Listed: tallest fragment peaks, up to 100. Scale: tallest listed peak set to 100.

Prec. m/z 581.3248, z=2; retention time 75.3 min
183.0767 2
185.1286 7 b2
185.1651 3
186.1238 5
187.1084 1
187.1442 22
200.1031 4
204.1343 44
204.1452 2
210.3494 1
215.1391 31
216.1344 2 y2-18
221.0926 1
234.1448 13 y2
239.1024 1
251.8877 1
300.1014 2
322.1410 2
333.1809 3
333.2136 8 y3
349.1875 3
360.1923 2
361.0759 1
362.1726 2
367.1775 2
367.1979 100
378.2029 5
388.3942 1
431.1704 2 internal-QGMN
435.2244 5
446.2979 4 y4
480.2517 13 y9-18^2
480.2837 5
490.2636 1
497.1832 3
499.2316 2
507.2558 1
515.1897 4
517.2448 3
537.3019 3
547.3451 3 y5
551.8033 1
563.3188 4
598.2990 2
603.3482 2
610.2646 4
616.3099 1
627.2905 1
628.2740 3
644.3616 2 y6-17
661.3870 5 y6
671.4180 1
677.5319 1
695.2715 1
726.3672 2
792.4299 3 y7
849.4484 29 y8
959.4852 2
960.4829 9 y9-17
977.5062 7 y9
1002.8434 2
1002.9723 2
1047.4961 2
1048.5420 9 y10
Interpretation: IAQGMNTLVSK
Confidence in the match: 90%
Formula: C49H88N14O16S; Calculated mass: 1160.6223 Da; Error: +10.9 ppm; Bond coverage: 9 of 10; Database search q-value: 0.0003; From protein: Cytochrome c-555 (CT0075, Q8KG93); Precursor neutral mass: 1160.635 Da; Residues whose order the peaks leave open: S10-K11

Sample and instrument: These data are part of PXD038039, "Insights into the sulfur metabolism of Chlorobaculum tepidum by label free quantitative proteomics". Species: Chlorobaculum tepidum TLS. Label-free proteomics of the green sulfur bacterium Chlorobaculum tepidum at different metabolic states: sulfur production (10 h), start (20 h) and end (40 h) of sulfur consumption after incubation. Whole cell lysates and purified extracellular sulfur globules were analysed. The sample: material: whole cell lysate; time: 40 hours post incubation. The protein sample was treated with trypsin for digestion. The technique used to fragment the peptides was HCD.